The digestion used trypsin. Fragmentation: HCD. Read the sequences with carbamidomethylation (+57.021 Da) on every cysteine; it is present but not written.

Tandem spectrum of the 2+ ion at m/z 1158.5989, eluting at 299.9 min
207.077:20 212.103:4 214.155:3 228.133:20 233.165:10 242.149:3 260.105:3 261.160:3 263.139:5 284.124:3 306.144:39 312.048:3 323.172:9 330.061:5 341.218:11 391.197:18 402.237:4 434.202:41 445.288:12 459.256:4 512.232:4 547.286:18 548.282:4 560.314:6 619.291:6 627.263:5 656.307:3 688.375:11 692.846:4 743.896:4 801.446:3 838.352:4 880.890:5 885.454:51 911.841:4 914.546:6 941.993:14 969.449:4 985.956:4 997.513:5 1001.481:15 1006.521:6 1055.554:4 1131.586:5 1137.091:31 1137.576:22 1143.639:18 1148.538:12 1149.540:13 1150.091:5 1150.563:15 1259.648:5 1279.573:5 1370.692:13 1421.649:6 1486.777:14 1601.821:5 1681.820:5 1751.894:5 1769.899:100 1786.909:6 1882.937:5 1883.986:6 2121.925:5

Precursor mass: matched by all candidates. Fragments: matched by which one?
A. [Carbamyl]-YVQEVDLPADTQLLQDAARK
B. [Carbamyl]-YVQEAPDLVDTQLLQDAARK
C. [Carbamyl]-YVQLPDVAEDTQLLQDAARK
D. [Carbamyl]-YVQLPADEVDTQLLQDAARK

D, [Carbamyl]-YVQLPADEVDTQLLQDAARK. Matching the b and y ions to the spectrum gives 11 for A, 11 for B, 14 for C and 17 for D.

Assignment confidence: high, 99%
Marked peaks:
1769.90 y16
885.45 y16++
434.20 b3
306.14 b2
228.13 int. VQ
207.08 b1
547.29 b4
1143.64 y10
1486.78 y13
941.99 y17++
445.29 y4
341.22 int. VQL
688.38 y6
560.31 y5
914.55 y8
627.26 int. PADEVD
1150.09 precursor-NH3++
1751.89 y16-H2O
997.51 y18-NH3++
1601.82 y14
1055.55 y19++
512.23 int. PADEV
743.90 y13++
242.15 int. QL
214.16 int. QL-CO
801.45 y7
284.12 int. PAD